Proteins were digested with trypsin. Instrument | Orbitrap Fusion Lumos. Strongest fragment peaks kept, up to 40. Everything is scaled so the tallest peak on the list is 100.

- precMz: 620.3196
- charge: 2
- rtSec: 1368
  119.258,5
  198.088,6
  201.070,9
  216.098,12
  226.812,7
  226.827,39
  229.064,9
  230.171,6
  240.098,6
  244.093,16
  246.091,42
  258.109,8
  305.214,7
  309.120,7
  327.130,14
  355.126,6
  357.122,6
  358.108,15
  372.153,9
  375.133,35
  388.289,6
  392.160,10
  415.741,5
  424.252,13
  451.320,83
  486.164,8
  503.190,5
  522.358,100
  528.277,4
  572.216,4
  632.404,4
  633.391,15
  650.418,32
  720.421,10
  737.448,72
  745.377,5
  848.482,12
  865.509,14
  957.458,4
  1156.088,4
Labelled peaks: 451.32 [y1] | 522.36 [y2] | 650.42 [y3] | 737.45 [y4] | 865.51 [y5] | 375.13 [b3] | 503.19 [b4] | 632.40 [y3-H2O] | 633.39 [y3-NH3] | 720.42 [y4-NH3] | 848.48 [y5-NH3] | 424.25 [y5-H2O++] | 240.10 [b2-CH4SO] | 357.12 [b3-H2O] | 358.11 [b3-NH3] | 486.16 [b4-NH3] | 572.22 [b5-H2O] | 198.09 [internal QS-H2O] | 216.10 [internal QS] | 305.21 [intact tag]
ID: (ac)-M(ox)NAQSQAK(tmtpro), firm
Mass error: -0.3 ppm
Backbone bonds with an ion: 5 of 7
Residues whose order the peaks leave open: M1-A3